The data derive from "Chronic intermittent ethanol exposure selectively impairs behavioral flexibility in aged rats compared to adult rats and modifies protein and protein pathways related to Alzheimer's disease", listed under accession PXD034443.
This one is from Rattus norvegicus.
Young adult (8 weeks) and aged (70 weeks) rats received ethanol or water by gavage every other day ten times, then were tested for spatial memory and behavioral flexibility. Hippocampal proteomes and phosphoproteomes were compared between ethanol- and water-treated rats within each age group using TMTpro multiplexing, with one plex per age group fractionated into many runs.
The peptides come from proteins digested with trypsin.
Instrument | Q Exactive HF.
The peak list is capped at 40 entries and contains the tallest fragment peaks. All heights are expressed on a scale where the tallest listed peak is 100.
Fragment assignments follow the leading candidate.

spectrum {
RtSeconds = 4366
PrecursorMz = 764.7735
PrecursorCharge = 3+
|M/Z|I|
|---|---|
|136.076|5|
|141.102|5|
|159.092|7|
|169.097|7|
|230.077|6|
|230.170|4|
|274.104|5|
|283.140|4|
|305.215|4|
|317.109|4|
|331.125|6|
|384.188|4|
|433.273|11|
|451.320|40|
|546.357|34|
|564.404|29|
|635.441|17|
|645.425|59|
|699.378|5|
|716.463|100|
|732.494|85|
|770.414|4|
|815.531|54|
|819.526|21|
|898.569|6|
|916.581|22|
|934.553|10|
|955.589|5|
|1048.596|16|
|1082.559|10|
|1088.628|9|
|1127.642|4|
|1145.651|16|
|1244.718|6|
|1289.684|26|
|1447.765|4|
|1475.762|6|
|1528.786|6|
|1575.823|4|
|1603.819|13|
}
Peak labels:
716.463: b(5)
732.494: y(4)
645.425: b(4)
815.531: b(6)
451.320: y(1)
546.357: b(3)
564.404: y(2)
916.581: b(7)
819.526: y(5)
635.441: y(3)
1145.651: b(10)
1048.596: y(7)
433.273: b(2)
934.553: y(6)
1088.628: b(9)
169.097: internal PA
230.077: internal ND
331.125: internal TGDG
1244.718: b(11)
898.569: b(7)-H2O
955.589: b(8)-H2O
141.102: internal PA-CO
274.104: internal TGD
305.215: tag ion
317.109: internal NDS
1127.642: b(10)-H2O
Putative peptide: [TMTpro]-GAIVAVTGDGVNDSPALK[TMTpro]
Match confidence: 99%
Calculated mass: 2291.2982 Da | Mass error: +0.2 ppm | Matched intensity: 85% | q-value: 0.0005 | Specificity: one end was not made by the enzyme